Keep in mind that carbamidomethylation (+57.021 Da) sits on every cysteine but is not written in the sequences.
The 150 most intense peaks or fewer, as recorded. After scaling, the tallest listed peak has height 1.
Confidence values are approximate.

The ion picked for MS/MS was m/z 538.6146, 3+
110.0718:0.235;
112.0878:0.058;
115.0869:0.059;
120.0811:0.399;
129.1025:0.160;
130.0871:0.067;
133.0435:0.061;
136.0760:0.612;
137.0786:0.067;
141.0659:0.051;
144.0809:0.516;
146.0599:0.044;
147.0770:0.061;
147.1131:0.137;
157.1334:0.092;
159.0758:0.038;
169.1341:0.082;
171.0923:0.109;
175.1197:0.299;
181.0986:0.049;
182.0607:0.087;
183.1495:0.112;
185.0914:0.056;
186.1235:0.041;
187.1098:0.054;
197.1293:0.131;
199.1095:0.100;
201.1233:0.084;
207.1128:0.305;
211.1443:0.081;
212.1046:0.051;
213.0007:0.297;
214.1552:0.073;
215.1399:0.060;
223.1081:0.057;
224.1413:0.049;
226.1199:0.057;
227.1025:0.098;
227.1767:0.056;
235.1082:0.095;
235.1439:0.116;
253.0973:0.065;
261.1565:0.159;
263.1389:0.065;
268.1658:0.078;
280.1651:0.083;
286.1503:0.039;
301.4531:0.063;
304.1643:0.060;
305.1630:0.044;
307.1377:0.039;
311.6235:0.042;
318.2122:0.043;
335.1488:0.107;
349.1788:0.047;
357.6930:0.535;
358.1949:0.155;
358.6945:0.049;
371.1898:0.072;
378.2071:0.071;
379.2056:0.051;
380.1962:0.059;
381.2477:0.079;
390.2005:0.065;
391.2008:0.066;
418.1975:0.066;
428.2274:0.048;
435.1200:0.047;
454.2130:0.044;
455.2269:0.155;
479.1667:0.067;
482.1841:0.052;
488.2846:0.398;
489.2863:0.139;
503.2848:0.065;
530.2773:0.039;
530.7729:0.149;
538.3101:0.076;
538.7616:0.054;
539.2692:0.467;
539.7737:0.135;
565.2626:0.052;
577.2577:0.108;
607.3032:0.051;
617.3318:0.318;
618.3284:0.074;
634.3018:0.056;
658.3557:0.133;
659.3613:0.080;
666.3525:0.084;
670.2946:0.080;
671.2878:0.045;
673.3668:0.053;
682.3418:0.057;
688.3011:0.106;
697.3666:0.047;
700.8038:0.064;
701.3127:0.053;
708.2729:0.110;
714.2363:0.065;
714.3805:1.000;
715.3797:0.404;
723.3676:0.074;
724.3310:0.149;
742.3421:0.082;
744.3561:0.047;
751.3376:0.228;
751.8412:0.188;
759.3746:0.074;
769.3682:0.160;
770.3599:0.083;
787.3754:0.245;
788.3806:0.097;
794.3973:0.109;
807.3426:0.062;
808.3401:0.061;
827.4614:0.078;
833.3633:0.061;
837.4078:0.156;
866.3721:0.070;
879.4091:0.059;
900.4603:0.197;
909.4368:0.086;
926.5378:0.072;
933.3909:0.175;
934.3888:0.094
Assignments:
m/z 175.1197: y1 +R
m/z 304.1643: y2 +E
m/z 488.2846: y4 +AL
m/z 617.3318: y5 +E
m/z 714.3805: y6 +P
m/z 357.6930: y6^2
m/z 827.4614: y7 +L
m/z 926.5378: y8 +V
m/z 235.1082: b2 +AY
m/z 688.3011: b6
m/z 787.3754: b7 +V
m/z 900.4603: b8 +L
m/z 286.1503: y2-H2O
m/z 349.1788: y6-NH3^2
m/z 670.2946: b6-H2O
m/z 671.2878: b6-NH3
m/z 769.3682: b7-H2O
m/z 207.1128: a2
m/z 110.0718: imm H
m/z 112.0878: imm R-NH3
m/z 136.0760: imm Y
m/z 137.0786: imm Y+i
m/z 358.1949: y6^2+i
m/z 358.6945: y6^2+2i
m/z 489.2863: y4+i
m/z 715.3797: y6+i
m/z 788.3806: b7+i
Candidates, best first:
1) AYTNHTVLPEALER - 99%
Chemical formula: C71H112N20O23 | Theoretical neutral mass: 1612.8209 Da | Matched intensity: 39% | Neutral mass: 1612.822 Da | Peptide ends: one end was not made by the enzyme

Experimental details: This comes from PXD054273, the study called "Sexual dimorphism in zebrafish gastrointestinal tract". The biological source of the sample is Danio rerio. Conditions of this sample: material: gastrointestinal tract. Proteins were subjected to digestion with trypsin. Peptides were fragmented with HCD and the spectra were recorded on Q Exactive HF.